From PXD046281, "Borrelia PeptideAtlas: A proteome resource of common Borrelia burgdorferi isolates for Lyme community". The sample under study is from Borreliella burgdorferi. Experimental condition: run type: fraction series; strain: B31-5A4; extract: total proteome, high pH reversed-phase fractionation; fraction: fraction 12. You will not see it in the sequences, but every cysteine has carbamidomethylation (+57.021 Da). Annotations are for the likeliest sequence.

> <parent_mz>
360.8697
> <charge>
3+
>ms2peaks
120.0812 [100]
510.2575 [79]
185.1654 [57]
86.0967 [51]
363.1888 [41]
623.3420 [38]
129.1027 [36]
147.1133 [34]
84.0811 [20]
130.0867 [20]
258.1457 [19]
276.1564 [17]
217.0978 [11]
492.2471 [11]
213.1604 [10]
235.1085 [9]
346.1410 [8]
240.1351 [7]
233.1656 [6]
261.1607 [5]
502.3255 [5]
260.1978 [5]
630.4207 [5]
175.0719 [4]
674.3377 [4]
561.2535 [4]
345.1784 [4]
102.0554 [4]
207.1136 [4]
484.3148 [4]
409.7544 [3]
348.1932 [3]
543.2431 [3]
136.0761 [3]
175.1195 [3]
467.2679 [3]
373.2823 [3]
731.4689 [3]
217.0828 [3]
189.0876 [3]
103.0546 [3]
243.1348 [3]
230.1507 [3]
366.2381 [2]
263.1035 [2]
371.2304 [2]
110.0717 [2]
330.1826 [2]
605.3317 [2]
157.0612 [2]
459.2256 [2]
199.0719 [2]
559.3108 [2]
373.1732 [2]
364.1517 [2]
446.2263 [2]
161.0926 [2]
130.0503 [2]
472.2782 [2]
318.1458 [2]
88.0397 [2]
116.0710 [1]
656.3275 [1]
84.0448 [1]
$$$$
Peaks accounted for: y1 +R 175.1195 | y2 +T 276.1564 | y3 +S 363.1888 | y4 +F 510.2575 | y5 +L 623.3420 | b2 +TN(+0.98) 217.0828 | y2-18 258.1457 | y3-18 345.1784 | y4-18 492.2471 | y5-18 605.3317 | b2-18 199.0719 | a2 189.0876 | int(FS-28) 207.1136 | int(FS-18) 217.0978 | int(FS) 235.1085 | int(IKLF) 502.3255 | imm(K-17) 84.0811 | imm(L/I) 86.0967 | imm(F) 120.0812
First choice: TN(+0.98)IKLFSTR
ID confidence: 90%
Mods: deamidation on N2 | Elemental formula: C48H81N13O15 | Intensity explained: 60% | Bonds covered: 6 of 8 | Precursor neutral mass: 1079.587 Da | Order not shown by the fragments: T1-N2, I3-K4